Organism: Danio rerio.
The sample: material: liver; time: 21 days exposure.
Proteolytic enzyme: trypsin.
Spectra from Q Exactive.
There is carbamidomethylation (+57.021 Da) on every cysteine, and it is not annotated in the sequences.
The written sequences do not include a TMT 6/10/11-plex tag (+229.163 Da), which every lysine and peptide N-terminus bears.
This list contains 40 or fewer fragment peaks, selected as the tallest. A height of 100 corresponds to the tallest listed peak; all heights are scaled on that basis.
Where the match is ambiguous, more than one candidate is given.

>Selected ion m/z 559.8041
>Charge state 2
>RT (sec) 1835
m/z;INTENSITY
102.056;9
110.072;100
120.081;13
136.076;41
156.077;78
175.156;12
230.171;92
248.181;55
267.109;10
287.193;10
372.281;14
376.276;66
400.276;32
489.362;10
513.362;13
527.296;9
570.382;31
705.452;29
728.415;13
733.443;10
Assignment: GILGYTEH
Match probability: 99%
Chemical formula: C48[13C]4H80N11[15N]O15 | Error: -3.1 ppm | Explained intensity: 72% | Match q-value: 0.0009 | Source protein: Glyceraldehyde-3-phosphate dehydrogenase (gapdh, Q5XJ10) | Protein positions: 270-277 | Neutral mass: 1117.594 Da | Peptide ends: one end was not made by the enzyme
What each peak is:
m/z 102.056: imm E
m/z 110.072: imm H
m/z 136.076: imm Y
m/z 156.077: y1
m/z 230.171: whole tag
m/z 267.109: y2-H2O
m/z 287.193: b1
m/z 372.281: a2
m/z 400.276: b2
m/z 513.362: b3
m/z 570.382: b4
m/z 705.452: a5
m/z 733.443: b5